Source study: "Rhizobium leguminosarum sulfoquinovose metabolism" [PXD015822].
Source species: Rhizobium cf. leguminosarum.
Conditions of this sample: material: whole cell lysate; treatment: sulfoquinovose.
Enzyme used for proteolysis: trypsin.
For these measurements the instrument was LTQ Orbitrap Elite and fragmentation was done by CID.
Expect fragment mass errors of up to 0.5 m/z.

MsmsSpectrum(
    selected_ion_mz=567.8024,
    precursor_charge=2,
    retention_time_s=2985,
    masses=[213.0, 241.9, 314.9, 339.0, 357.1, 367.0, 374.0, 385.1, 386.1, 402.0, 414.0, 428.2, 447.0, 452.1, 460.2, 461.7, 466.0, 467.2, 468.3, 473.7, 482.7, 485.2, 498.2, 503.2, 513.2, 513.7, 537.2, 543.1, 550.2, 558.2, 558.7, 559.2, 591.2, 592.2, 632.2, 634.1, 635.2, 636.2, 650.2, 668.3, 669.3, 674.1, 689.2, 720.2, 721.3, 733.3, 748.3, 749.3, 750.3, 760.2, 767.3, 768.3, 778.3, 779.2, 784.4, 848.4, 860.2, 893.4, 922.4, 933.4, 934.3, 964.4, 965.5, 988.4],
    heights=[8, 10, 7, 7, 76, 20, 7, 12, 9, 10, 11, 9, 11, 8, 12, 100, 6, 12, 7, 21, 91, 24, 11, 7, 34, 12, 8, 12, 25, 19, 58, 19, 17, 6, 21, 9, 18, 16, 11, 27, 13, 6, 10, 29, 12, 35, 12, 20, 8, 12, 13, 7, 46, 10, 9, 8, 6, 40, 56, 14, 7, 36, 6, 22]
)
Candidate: GIAC[+57.0215]TFQPLK 99%
Formula: C51H83N13O14S | Calculated monoisotopic mass: 1133.5903 Da | Precursor error: -0.1 ppm | Explained intensity: 42% | Bonds covered: 7 of 9 | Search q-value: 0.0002 | Observed mass: 1133.590 Da
Peak identities: 482.7 -> y8++ | 357.1 -> y3 | 558.7 -> precursor-H2O++ | 778.3 -> b7 | 893.4 -> y7 | 964.4 -> y8 | 733.3 -> y6 | 485.2 -> y4 or b5-H2O | 988.4 -> b9 | 632.2 -> b6-H2O or y5 | 760.2 -> b7-H2O | 467.2 -> y4-H2O | 650.2 -> b6 | 779.2 -> b7 13C | 402.0 -> b4 | 374.0 -> a4 | 503.2 -> b5 | 965.5 -> y8 13C